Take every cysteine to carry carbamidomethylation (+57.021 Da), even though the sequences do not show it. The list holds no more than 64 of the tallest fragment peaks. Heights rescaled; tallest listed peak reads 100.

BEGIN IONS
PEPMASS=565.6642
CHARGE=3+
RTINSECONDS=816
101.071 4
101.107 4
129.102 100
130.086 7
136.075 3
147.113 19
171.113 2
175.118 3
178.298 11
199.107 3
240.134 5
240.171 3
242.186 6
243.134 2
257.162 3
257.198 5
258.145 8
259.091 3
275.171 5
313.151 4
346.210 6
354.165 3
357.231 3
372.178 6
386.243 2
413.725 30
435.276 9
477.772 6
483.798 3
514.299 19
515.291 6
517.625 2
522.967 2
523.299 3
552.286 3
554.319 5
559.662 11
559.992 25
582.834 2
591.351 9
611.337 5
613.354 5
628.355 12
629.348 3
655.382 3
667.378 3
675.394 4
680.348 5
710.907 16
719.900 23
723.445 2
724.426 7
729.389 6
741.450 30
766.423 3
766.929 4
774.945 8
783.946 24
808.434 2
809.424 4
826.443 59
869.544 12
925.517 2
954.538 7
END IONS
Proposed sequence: KKEELLKPTNPAAQK
Probability correct: 0.99
Mods: none
Formula: C75H131N21O23
Mass error: -1.1 ppm
Bond coverage: 11 of 14
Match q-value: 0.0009
Annotation: 147.113 -> y(1); 275.171 -> y(2); 346.210 -> y(3); 514.299 -> y(5); 729.389 -> y(7); 826.443 -> y(8); 413.725 -> y(8) 2+; 954.538 -> y(9); 477.772 -> y(9) 2+; 655.382 -> y(12) 2+; 719.900 -> y(13) 2+; 783.946 -> y(14) 2+; 522.967 -> y(14) 3+; 257.198 -> b(2); 129.102 -> b(2) 2+; 386.243 -> b(3); 258.145 -> b(4) 2+; 741.450 -> b(6); 869.544 -> b(7); 435.276 -> b(7) 2+; 483.798 -> b(8) 2+; 591.351 -> b(10) 2+; 675.394 -> b(12) 2+; 710.907 -> b(13) 2+; 774.945 -> b(14) 2+; 130.086 -> y(1)-NH3; 257.162 -> y(2)-H2O; 808.434 -> y(8)-H2O; 809.424 -> y(8)-NH3; 240.171 -> b(2)-NH3; 611.337 -> b(5)-NH3; 723.445 -> b(6)-H2O; 724.426 -> b(6)-NH3; 582.834 -> b(10)-NH3 2+; 766.423 -> b(14)-NH3 2+; 101.107 -> a(1); 559.662 -> p-H2O 3+; 559.992 -> p-NH3 3+; 171.113 -> int(PT-CO); 199.107 -> int(PT); 240.134 -> int(PAA); 242.186 -> int(LK); 243.134 -> int(EL); 259.091 -> int(EE); 313.151 -> int(PTN); 354.165 -> int(EEL-H2O); 372.178 -> int(EEL); 101.071 -> immonium Q; 523.299 -> y(14) 3+ M+1; 766.929 -> b(14)-NH3 2+ M+1

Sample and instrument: Biological source: Xenopus laevis. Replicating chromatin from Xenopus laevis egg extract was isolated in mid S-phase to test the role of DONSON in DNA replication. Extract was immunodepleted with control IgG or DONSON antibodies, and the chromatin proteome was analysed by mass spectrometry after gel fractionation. The protease used was trypsin. MS used: Orbitrap Fusion Lumos.